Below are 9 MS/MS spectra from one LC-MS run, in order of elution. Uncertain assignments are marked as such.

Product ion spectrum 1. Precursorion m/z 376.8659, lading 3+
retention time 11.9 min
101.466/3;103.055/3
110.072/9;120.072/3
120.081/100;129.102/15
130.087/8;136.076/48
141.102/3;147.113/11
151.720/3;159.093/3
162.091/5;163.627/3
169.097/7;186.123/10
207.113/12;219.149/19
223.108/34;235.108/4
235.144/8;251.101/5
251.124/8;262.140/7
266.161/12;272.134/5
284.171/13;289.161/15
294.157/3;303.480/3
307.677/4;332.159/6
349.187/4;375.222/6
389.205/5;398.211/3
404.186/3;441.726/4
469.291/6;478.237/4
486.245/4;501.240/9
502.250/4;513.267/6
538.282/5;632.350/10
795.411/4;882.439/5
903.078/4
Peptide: VFSYYK(cam)HK - medium
Identified fragments: 120.081 [imm(F)], 136.076 [imm(Y)], 223.108 [int. SY-CO], 219.149 [a(2)], 129.102 [y(1)-H2O], 284.171 [y(2)], 207.113 [int. FS-CO], 266.161 [y(2)-H2O], 147.113 [y(1)], 632.350 [y(4)], 110.072 [imm(H)], 235.144 [y(3)^2], 130.087 [y(1)-NH3], 469.291 [y(3)], 251.101 [int. SY], 882.439 [y(6)], 441.726 [y(6)^2], 235.108 [int. FS], 795.411 [y(5)], 349.187 [int. YK(cam)], 486.245 [int. YK(cam)H], 398.211 [y(5)^2]

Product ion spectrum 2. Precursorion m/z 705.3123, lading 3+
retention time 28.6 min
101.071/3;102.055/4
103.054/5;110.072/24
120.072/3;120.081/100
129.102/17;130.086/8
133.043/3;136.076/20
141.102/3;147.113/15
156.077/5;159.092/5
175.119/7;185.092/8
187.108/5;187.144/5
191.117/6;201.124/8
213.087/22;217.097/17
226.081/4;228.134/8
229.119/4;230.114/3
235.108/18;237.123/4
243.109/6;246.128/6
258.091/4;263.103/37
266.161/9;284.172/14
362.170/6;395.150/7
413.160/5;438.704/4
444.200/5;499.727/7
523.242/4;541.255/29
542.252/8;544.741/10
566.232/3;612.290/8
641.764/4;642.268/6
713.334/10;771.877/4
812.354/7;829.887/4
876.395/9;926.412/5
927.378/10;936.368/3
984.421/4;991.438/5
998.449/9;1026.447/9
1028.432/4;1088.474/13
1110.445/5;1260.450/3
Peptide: FDVETQQGVPDYTAPC(cam)HK with a sodium ion in place of a proton (+21.982 Da) (unlocalised) - fairly high
Identified fragments: 120.081 [imm(F)], 263.103 [b(2)], 541.255 [y(4)], 110.072 [imm(H)], 213.087 [int. PD], 136.076 [imm(Y)], 235.108 [a(2)], 129.102 [y(1)-H2O], 147.113 [y(1)], 284.172 [y(2)], 1088.474 [y(9)], 927.378 [b(8)], 713.334 [y(6)], 544.741 [y(9)^2], 1026.447 [b(9)], 266.161 [y(2)-H2O], 998.449 [a(9)], 876.395 [y(7)], 185.092 [int. PD-CO], 612.290 [y(5)], 130.086 [y(1)-NH3], 395.150 [int. PC(cam)H], 362.170 [b(3)], 444.200 [y(3)], 991.438 [y(8)], 926.412 [y(16)^2], 984.421 [b(17)^2], 523.242 [y(4)-H2O], 438.704 [y(7)^2], 258.091 [int. PC(cam)], 101.071 [imm(Q)], 133.043 [imm(C(cam))], 230.114 [int. TQ]

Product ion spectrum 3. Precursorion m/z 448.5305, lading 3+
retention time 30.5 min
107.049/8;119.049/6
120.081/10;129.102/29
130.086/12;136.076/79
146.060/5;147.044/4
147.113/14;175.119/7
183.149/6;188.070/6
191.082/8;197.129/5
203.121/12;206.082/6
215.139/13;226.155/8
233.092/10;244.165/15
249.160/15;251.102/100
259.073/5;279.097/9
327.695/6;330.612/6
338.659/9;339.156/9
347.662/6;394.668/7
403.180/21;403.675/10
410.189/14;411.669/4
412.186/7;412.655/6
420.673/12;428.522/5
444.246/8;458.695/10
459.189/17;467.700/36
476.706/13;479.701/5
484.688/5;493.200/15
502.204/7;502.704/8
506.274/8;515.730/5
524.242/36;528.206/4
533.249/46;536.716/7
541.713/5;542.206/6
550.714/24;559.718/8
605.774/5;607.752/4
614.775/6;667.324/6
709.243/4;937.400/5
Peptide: DYIEELQGNPK plus a calcium ion in place of two protons (+37.947 Da), site not determined - fairly high
Identified fragments: 251.102 [a(2)], 136.076 [imm(Y)], 533.249 [y(9)^2], 467.700 [y(8)-H2O^2], 524.242 [y(9)-H2O^2], 129.102 [y(1)-H2O], 403.180 [y(7)-H2O^2], 244.165 [y(2)], 147.113 [y(1)], 410.189 [y(10)^3], 476.706 [y(8)^2], 130.086 [y(1)-NH3], 403.675 [y(7)-NH3^2], 279.097 [b(2)], 226.155 [y(2)-H2O], 412.186 [y(7)^2], 614.775 [y(10)^2], 605.774 [y(10)-H2O^2]

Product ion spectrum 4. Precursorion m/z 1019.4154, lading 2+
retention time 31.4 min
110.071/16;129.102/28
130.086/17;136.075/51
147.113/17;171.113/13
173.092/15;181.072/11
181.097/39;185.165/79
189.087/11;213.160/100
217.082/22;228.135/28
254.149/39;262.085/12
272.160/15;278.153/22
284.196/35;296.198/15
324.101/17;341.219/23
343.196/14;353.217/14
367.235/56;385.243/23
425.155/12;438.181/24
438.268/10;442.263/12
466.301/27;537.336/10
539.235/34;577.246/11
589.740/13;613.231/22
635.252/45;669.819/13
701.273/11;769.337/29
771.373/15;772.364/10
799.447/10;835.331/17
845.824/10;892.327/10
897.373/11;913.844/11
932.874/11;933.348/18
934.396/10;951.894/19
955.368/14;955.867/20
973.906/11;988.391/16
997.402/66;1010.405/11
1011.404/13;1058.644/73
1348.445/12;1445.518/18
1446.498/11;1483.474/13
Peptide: IVATVAPC(cam)C(cam)SGDMVTC(cam)MK, carrying a calcium ion in place of two protons (+37.947 Da) at an undetermined site - fairly high
Identified fragments: 213.160 [b(2)], 185.165 [a(2)], 367.235 [b(4)-H2O], 254.149 [int. VAT-H2O], 284.196 [b(3)], 539.235 [y(4)], 769.337 [y(6)], 129.102 [y(1)-H2O], 466.301 [b(5)-H2O], 438.181 [y(3)], 385.243 [b(4)], 278.153 [y(2)], 130.086 [y(1)-NH3], 147.113 [y(1)], 272.160 [int. VAT], 343.196 [int. ATVA], 1483.474 [y(12)], 1010.405 [parent-H2O^2], 537.336 [b(6)-H2O]

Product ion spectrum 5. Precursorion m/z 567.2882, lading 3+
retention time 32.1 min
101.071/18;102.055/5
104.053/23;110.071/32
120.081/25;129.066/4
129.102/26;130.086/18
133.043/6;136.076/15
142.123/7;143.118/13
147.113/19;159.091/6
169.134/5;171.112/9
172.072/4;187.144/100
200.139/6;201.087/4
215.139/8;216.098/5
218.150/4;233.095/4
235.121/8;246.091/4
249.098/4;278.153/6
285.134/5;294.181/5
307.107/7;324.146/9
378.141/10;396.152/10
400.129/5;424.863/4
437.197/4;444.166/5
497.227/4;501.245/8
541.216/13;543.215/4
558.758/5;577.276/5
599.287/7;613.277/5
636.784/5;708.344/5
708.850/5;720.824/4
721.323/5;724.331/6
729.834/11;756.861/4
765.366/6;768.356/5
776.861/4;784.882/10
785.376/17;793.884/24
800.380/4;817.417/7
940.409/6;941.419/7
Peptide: IGNSLVDNGIHNPLAK and a potassium ion in place of a proton (+37.956 Da), position not fixed by the fragments - low
Identified fragments: 110.071 [imm(H)], 129.102 [y(1)-H2O], 793.884 [y(15)^2], 147.113 [y(1)], 130.086 [y(1)-NH3], 785.376 [y(15)-NH3^2], 143.118 [a(2)], 784.882 [y(15)-H2O^2], 171.112 [b(2)], 599.287 [y(11)-H2O^2], 765.366 [y(14)^2], 200.139 [y(2)-H2O], 636.784 [b(12)^2], 708.850 [y(13)^2 iso1], 558.758 [y(10)^2], 768.356 [b(15)-H2O^2], 708.344 [y(13)^2], 756.861 [y(14)-NH3^2], 218.150 [y(2)]

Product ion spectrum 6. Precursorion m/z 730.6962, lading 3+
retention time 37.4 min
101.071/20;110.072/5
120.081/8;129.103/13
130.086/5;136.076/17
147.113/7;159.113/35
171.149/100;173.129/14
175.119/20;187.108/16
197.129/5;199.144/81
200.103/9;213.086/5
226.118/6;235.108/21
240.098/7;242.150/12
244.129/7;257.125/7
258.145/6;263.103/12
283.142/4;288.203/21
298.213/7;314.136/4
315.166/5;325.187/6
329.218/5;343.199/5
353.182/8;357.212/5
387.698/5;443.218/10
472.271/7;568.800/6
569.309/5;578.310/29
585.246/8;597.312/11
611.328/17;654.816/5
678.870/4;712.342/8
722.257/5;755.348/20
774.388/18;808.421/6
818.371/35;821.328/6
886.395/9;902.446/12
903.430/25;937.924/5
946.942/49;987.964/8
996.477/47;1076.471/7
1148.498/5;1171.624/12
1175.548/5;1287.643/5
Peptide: VVVSGLPDDDGVIQYGHELR with a sodium ion in place of a proton (+21.982 Da); the site is not settled - fairly high
Identified fragments: 171.149 [a(2)], 199.144 [b(2)], 946.942 [y(17)^2], 996.477 [y(18)^2], 818.371 [y(14)^2], 159.113 [int. VS-CO], 903.430 [y(16)^2], 288.203 [y(2)], 101.071 [imm(Q)], 175.119 [y(1)], 774.388 [y(6)], 611.328 [y(5)], 136.076 [imm(Y)], 187.108 [int. VS], 242.150 [int. IQ], 1171.624 [y(10)], 902.446 [y(7)], 443.218 [y(7)-NH3^2], 987.964 [y(18)-NH3^2], 712.342 [y(12)^2], 244.129 [int. VSG], 298.213 [b(3)], 258.145 [int. SGL], 226.118 [int. VSG-H2O], 1175.548 [b(12)], 654.816 [y(11)^2], 357.212 [int. VSGL], 110.072 [imm(H)], 387.698 [y(6)^2], 937.924 [y(17)-H2O^2], 343.199 [int. VVSG], 213.086 [int. PD]

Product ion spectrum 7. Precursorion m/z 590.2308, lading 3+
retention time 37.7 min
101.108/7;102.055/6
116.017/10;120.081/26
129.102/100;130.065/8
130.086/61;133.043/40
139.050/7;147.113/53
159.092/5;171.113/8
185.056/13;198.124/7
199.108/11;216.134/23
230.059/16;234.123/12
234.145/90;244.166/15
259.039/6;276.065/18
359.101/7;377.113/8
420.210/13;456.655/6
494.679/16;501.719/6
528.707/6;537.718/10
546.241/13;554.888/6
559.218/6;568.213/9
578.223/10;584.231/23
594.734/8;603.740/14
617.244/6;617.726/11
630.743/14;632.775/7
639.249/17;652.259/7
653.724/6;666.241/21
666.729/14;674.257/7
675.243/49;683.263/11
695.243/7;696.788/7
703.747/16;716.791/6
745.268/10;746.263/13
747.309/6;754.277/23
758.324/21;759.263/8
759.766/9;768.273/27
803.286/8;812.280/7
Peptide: C(cam)DTWTINSFADGESK with a calcium ion in place of two protons (+37.947 Da); the site is not settled - low
Identified fragments: 129.102 [y(1)-H2O], 234.145 [y(2)], 130.086 [y(1)-NH3], 147.113 [y(1)], 133.043 [a(1)], 120.081 [imm(F)], 216.134 [y(2)-H2O], 584.231 [parent-H2O^3], 276.065 [b(2)], 420.210 [y(4)], 377.113 [b(3)], 101.108 [imm(K)], 696.788 [y(12)^2], 359.101 [b(3)-H2O], 102.055 [imm(E)], 747.309 [y(13)^2], 159.092 [imm(W)]

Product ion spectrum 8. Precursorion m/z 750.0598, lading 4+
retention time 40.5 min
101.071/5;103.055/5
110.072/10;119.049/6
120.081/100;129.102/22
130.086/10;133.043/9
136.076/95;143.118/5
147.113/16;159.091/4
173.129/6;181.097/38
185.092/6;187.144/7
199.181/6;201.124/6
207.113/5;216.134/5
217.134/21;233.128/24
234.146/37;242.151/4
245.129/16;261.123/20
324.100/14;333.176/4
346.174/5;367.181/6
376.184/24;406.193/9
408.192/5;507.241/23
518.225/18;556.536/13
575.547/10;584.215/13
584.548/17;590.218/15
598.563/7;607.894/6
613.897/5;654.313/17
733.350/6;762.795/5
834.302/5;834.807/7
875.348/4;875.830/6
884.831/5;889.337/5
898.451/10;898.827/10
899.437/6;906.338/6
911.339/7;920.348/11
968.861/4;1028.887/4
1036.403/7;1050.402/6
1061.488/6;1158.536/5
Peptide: YC(cam)TTLQYSDASSHDTAPYFPFTGDSK + a calcium ion in place of two protons (+37.947 Da) (site open) - low
Identified fragments: 120.081 [imm(F)], 136.076 [imm(Y)], 234.146 [y(2)], 376.184 [y(7)^2], 233.128 [int. PY-CO], 507.241 [y(5)], 129.102 [y(1)-H2O], 217.134 [int. FP-CO], 261.123 [int. PY], 518.225 [int. PFTGD], 654.313 [y(6)], 147.113 [y(1)], 245.129 [int. FP], 324.100 [b(2)], 920.348 [b(16)^2], 110.072 [imm(H)], 130.086 [y(1)-NH3], 406.193 [y(4)], 133.043 [imm(C(cam))], 911.339 [b(16)-H2O^2], 834.807 [b(14)^2 iso1], 733.350 [y(7)-H2O], 367.181 [y(7)-H2O^2], 1061.488 [y(9)], 1050.402 [b(18)^2], 875.830 [b(15)-H2O^2], 884.831 [b(15)^2], 834.302 [b(14)^2], 408.192 [int. PYF], 101.071 [imm(Q)], 889.337 [y(16)-NH3^2], 216.134 [y(2)-H2O], 346.174 [int. PFT], 1158.536 [y(10)], 242.151 [int. LQ], 968.861 [b(17)^2]

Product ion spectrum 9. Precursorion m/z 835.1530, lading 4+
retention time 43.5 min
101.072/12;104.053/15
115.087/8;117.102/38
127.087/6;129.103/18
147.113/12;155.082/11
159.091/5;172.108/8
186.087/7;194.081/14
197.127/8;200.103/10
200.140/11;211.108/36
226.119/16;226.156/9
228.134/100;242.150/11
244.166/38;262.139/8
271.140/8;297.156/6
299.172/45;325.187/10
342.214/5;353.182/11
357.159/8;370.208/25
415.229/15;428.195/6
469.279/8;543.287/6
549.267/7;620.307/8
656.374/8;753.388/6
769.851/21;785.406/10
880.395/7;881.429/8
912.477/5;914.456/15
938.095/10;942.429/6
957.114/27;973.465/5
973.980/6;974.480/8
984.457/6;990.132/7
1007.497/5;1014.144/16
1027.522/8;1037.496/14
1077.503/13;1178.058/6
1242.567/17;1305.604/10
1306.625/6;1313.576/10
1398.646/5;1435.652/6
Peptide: unidentified

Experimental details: The sample material stems from Salmo salar. Recorded for this sample: material: blood serum. Digestion enzyme: trypsin. Mass spectrometer Q Exactive, fragmentation HCD.